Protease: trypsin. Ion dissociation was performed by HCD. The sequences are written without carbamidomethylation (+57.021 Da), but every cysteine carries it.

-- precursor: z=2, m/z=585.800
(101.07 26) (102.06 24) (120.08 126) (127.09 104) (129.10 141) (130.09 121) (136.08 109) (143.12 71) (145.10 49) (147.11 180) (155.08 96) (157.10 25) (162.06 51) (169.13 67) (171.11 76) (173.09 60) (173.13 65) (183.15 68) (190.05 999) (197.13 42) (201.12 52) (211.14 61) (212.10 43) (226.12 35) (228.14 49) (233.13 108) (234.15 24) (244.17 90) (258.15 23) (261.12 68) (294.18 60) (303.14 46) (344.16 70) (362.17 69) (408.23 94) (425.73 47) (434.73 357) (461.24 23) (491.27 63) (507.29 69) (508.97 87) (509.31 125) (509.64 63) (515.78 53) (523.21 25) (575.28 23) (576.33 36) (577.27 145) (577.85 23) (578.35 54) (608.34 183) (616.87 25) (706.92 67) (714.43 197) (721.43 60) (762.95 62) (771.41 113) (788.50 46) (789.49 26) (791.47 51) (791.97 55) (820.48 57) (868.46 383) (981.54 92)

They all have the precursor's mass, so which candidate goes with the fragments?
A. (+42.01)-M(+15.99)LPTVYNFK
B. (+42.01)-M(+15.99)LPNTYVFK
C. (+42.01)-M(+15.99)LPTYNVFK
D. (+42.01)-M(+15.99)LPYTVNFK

D, i.e. (+42.01)-M(+15.99)LPYTVNFK. A count of matched b and y ions gives 10 for A, 9 for B, 10 for C and 12 for D.

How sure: 99%
Marked peaks: 120.08 is immonium F | 129.10 is y1-H2O | 130.09 is y1-NH3 | 136.08 is immonium Y | 147.11 is y1 | 162.06 is a1 | 173.13 is int. TV-CO | 183.15 is int. LP-CO | 190.05 is b1 | 201.12 is int. TV | 211.14 is int. LP | 233.13 is int. PY-CO | 261.12 is int. PY | 294.18 is y2 | 303.14 is b2 | 344.16 is int. PYT-H2O | 362.17 is int. PYT | 408.23 is y3 | 425.73 is y7-H2O²⁺ | 434.73 is y7²⁺ | 461.24 is int. PYTV | 491.27 is y8²⁺ | 507.29 is y4 | 575.28 is int. PYTVN | 608.34 is y5 | 771.41 is y6 | 868.46 is y7 | 981.54 is y8